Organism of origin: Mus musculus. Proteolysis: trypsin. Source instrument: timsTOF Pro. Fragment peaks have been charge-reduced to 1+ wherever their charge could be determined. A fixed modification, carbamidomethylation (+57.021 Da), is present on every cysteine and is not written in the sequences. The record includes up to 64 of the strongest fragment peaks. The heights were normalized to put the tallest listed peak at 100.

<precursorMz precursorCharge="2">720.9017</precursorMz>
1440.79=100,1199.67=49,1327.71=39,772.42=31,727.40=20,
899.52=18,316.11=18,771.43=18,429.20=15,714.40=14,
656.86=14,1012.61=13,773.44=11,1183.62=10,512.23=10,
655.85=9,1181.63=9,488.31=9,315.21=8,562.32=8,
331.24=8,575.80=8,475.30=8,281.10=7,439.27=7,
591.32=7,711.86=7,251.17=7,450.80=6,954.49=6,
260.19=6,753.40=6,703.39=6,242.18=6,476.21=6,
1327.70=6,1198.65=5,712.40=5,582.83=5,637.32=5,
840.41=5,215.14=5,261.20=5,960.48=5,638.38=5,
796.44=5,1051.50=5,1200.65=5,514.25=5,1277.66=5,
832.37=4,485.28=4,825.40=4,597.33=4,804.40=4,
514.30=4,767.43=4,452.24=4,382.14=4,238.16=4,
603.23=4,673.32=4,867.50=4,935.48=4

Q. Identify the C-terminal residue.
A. It is lysine (K).

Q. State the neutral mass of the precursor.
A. Applying (m/z − 1.00728) × 2 yields 1439.789 Da.

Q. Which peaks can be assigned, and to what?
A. a2+ at 215.14; internal-EGE at 316.11; b4+ at 429.20; y4+ at 488.31; y10-H2O++ at 562.32; y11-NH3++ at 591.32; y12-NH3++ at 655.85; parent-NH3++ at 712.40; y6+ at 714.40; b7+ at 727.40; y7-H2O+ at 753.40; y7+ at 771.43; y8+ at 899.52; b9-H2O+ at 935.48; y9+ at 1012.61; b11+ at 1181.63; y11+ at 1198.65; b12-NH3+ at 1277.66; y12+ at 1327.71; parent+ at 1440.79

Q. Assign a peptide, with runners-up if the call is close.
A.
  IEGELKGPELDLK: 99%

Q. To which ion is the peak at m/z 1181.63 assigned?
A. The peak at m/z 1181.63 is b11+: the first 11 residues (IEGELKGPELD), charge 1+.

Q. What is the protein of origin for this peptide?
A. AHNAK nucleoprotein (Ahnak, E9Q616), residues 2321 to 2333.

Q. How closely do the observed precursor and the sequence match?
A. Compared with the calculated m/z (720.9009), the error amounts to +1.2 ppm.

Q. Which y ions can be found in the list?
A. y4, y6, y7, y8, y9, y11 and y12.